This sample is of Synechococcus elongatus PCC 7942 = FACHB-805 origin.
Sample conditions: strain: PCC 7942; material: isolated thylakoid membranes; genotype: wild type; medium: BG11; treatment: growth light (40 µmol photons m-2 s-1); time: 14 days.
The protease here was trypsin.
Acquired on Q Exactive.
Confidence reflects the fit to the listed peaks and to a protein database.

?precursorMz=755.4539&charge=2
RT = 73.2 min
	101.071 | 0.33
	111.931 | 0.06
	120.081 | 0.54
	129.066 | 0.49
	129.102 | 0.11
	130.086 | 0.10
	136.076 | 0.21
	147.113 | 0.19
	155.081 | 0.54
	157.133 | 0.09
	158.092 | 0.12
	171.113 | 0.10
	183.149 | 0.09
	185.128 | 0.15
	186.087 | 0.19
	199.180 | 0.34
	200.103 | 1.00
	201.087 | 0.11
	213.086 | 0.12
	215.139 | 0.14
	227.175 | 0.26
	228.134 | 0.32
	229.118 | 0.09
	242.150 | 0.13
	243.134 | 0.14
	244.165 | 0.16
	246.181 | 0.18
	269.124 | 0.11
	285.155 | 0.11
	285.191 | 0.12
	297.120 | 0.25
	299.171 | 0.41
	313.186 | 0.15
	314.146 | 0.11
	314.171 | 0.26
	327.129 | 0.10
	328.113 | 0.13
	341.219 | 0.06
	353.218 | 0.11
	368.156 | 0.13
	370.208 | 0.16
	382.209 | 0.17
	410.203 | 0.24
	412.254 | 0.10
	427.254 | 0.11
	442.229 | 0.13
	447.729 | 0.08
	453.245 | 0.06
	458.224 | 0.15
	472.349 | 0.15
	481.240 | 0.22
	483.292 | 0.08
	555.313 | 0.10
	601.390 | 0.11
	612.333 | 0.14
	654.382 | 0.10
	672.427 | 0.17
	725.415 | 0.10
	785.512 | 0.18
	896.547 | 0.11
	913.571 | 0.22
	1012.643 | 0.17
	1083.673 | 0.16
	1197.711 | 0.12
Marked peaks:
m/z 101.07: a2
m/z 129.07: b2
m/z 129.10: y1-18
m/z 130.09: y1-17
m/z 147.11: y1
m/z 200.10: b3
m/z 246.18: y2
m/z 285.16: NAV internal
m/z 285.19: a4
m/z 299.17: ALN internal
m/z 313.19: b4
m/z 314.17: IAE internal
m/z 341.22: VQI internal
m/z 370.21: AALN internal
m/z 410.20: b5-17
m/z 412.25: AVQI internal
m/z 427.25: IAEL internal
m/z 442.23: QIAE internal
m/z 472.35: y4
m/z 481.24: b6-17
m/z 601.39: y5
m/z 672.43: y6
m/z 785.51: y7
m/z 896.55: y8-17
m/z 913.57: y8
m/z 1012.64: y9
m/z 1083.67: y10
m/z 1197.71: y11
Top hit: GAALNAVQIAELLVK 0.99
Modifications: none
Monoisotopic mass: 1508.8926 Da
Mass error: +0.4 ppm
Protein match: Aspartate-semialdehyde dehydrogenase (asd, Q31M41)
Location: 329-343
Species: Synechococcus elongatus
Order taken from the database: G1-A2